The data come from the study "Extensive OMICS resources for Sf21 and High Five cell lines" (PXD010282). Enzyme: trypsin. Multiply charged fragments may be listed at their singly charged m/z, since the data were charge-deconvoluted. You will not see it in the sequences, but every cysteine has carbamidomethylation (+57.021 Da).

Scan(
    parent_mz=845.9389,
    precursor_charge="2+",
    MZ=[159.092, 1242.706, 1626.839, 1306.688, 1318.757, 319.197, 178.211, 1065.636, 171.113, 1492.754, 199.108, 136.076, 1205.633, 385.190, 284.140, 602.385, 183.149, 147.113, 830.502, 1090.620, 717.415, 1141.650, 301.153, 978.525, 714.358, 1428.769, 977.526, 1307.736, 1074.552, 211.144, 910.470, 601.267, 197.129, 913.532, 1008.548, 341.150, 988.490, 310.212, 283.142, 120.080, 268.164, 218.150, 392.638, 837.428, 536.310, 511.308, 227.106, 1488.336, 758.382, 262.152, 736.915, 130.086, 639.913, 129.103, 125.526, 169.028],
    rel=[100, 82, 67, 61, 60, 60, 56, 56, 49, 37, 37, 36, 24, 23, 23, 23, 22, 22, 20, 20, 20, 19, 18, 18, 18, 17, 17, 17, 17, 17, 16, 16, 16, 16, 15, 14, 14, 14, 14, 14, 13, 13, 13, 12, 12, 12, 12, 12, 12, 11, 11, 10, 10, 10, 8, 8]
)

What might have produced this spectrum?
  TPWTDLM(ox)LDGLITAK, probability 0.99

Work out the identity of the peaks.
147.11 y1 +K, 218.15 y2 +A, 319.20 y3 +T, 602.39 y6 +GLI, 717.42 y7 +D, 830.50 y8 +L, 977.53 y9 +M(ox), 1090.62 y10 +L, 1205.63 y11 +D, 1306.69 y12 +T, 1492.75 y13 +W, 199.11 b2 +TP, 385.19 b3 +W, 601.27 b5 +TD, 714.36 b6 +L, 129.10 y1-H2O, 130.09 y1-NH3, 913.53 y9-CH4SO, 1141.65 y11-CH4SO, 1428.77 y13-CH4SO, 910.47 b8-CH4SO, 171.11 a2, 837.43 prec-NH3^2+, 284.14 int PW, 159.09 imm W, 978.53 y9 13C

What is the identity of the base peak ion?
It is imm W at m/z 159.092: the immonium ion of tryptophan.

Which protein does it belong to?
Glycylpeptide N-tetradecanoyltransferase (LOC118279516, A0A2H1WVX7, Spodoptera frugiperda), residues 404 to 418.

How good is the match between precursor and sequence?
Computed m/z 845.9397, giving -0.9 ppm error.